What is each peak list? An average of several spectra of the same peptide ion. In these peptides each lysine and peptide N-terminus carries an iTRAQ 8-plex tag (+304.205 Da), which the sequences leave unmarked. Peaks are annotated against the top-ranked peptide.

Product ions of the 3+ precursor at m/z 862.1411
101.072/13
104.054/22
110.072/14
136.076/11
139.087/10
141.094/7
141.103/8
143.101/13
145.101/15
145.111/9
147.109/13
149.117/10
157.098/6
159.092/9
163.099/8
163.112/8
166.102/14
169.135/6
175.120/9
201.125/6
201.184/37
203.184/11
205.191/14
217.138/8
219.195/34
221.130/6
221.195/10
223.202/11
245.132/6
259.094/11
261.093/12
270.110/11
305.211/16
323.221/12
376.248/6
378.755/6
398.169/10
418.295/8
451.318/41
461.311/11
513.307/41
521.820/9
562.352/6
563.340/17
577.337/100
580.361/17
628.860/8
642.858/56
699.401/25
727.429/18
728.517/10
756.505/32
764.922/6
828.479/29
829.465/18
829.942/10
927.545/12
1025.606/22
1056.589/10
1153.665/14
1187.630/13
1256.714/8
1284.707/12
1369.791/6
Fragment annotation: 577.34 -> b8++ | 642.86 -> b9++ | 513.31 -> b7++ | 451.32 -> y1+ | 756.51 -> b4+ | 828.48 -> y4+ | 699.40 -> b10++ | 1025.61 -> b7+ | 104.05 -> Imm-M | 727.43 -> y3+ | 580.36 -> y2+ | 563.34 -> y2-NH3+ | 305.21 -> tag ion | 1153.67 -> b8+ | 101.07 -> Imm-Q | 1187.63 -> y7+ | 261.09 -> internal-ME | 1284.71 -> b9+ | 927.55 -> y5+ | 461.31 -> b1+ | 270.11 -> internal-PGD | 728.52 -> a4+ | 398.17 -> internal-PGDQ | 1056.59 -> y6+ | 1256.71 -> a9+ | 217.14 -> internal-MI-CO | 764.92 -> b11++ | 201.13 -> internal-VT | 245.13 -> internal-MI | 562.35 -> y2-H2O+ | 378.76 -> b4++
Best hit: RPVVPGDQMIMEVTFEK
How sure: 99%
PTMs: only the fixed ones
Chemical formula: C101[13C]14H190N28[15N]2O32S2
Theoretical neutral mass: 2583.4014 Da
Bonds covered: 12 of 16
Source protein: 3-hydroxyacyl-[acyl-carrier-protein] dehydratase FabZ (fabZ, P0A6Q6)
Position in protein: 103-119
Stretches of unproven order: P2-V4, P5-D7

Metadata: This sample is of Escherichia coli origin. The technique used to fragment the peptides was HCD.